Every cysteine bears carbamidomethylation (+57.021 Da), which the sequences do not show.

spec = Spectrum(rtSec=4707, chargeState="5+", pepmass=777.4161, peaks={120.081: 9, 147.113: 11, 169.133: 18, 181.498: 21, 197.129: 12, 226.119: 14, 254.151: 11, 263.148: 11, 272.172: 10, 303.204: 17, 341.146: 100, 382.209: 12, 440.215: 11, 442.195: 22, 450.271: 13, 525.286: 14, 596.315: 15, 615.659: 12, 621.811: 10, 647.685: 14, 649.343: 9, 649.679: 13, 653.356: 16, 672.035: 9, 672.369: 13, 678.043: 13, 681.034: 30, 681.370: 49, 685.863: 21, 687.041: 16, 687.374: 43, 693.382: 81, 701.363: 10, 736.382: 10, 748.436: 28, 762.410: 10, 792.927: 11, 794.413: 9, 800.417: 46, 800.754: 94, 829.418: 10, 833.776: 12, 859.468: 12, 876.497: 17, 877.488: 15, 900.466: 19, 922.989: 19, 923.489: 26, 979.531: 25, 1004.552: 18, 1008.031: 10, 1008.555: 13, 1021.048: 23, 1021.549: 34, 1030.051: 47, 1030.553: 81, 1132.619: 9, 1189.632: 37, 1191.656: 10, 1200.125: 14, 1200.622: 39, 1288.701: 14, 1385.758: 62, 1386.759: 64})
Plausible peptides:
* RRPDGASSVASSAKPYTILTPQDVPVGQQQGQLFGVK (99%)
Mods: none
Molecular formula: C170H276N50O54
Precursor mass error: +1.4 ppm
Share of listed intensity explained: 66%
Organism: Toxoplasma gondii
Ion assignments: y1 at 147.113, y3 at 303.204, y4 at 450.271, y7 at 748.436, y8 at 876.497, y9 at 1004.552, y10 at 1132.619, y11 at 1189.632, y12 at 1288.701, y13 at 1385.758, y13++ at 693.382, y15++ at 800.417, b4 at 525.286, b4++ at 263.148, b6 at 653.356, b13++ at 621.811, b14++ at 685.863, b18++ at 922.989, b18+++ at 615.659, b19++ at 979.531, b20++ at 1030.051, b20+++ at 687.041, b23++ at 1200.125, y8-NH3 at 859.468, b20-H2O++ at 1021.048, b20-NH3++ at 1021.549, int VP-CO at 169.133, int VP at 197.129, int PQ at 226.119, int PVG at 254.151, int PQD at 341.146, int PVGQ at 382.209, int PQDV at 440.215, int TPQD at 442.195, Imm-F at 120.081, b18++ isotope at 923.489, b20++ isotope at 1030.553, y13 isotope at 1386.759

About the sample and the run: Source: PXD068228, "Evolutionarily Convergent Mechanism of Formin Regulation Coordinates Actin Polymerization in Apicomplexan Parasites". The sample originates from Toxoplasma gondii ME49. Sample conditions: strain: ME49; extract: in-gel tryptic digest. Digested with trypsin. Spectrometer: Orbitrap Eclipse.